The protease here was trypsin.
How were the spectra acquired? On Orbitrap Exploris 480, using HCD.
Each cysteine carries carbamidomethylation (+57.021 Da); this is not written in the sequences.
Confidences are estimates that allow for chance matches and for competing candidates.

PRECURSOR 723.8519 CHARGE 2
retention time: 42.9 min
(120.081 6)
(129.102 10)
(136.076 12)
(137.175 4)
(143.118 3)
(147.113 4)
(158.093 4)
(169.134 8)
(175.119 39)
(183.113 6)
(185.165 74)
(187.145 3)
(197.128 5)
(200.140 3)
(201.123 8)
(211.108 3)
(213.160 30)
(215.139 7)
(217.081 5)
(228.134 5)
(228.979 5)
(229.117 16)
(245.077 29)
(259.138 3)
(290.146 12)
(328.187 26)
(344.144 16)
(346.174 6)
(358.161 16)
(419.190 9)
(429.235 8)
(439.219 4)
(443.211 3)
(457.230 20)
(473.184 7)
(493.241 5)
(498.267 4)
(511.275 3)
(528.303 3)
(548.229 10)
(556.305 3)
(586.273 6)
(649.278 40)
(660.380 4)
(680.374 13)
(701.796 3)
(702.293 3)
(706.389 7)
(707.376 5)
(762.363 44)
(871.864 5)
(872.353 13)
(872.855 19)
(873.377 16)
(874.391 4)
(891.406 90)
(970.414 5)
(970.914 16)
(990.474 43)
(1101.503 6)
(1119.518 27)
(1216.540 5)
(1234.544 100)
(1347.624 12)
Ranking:
* VLDEVEITEEDR, probability 99%
Molecular formula: C60H99N15O26
Calculated monoisotopic mass: 1445.6886 Da
Error: +0.5 ppm
Intensity explained: 76%
Bonds covered: 11 of 11
Order not fixed by the main ion series: none
Fragment assignments: 158.093 (y1-NH3); 175.119 (y1); 185.165 (a2); 187.145 (internal IT-CO); 197.128 (internal IT-H2O); 201.123 (internal LD-CO); 213.160 (b2); 215.139 (internal IT); 217.081 (internal DE-CO); 229.117 (internal LD); 245.077 (internal DE); 290.146 (y2); 328.187 (b3); 344.144 (internal DEV); 358.161 (internal LDE); 419.190 (y3); 429.235 (a4); 439.219 (b4-H2O); 457.230 (b4); 548.229 (y4); 649.278 (y5); 762.363 (y6); 891.406 (y7); 990.474 (y8); 1101.503 (y9-H2O); 1119.518 (y9); 1216.540 (y10-H2O); 1234.544 (y10); 1347.624 (y11)